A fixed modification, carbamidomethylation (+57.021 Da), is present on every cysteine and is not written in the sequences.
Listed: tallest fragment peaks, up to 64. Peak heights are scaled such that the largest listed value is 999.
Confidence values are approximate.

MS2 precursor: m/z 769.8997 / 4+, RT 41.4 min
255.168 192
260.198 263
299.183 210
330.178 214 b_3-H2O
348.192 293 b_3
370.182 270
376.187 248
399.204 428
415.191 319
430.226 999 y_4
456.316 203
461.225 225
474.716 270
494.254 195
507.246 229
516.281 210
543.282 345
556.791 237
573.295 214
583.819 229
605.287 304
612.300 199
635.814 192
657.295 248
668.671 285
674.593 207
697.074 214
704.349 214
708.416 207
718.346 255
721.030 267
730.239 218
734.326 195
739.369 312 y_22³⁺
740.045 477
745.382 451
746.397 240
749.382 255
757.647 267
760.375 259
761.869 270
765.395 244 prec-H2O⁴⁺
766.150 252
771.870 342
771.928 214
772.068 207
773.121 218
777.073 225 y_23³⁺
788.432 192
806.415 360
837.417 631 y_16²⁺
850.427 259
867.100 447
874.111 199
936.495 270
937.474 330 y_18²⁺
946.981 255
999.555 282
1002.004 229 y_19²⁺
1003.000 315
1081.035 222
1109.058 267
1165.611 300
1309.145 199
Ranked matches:
1. VFTLAESLGGVESLANHPALMTHASIPADK	0.60
2. another sequence or form	0.40

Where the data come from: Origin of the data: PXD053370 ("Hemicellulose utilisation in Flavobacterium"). Species: Flavobacterium sp. F52. Recorded for this sample: material: whole cells; medium: minimal A medium with glucose. Enzymatic digestion was performed using trypsin. For these measurements the instrument was Orbitrap Fusion.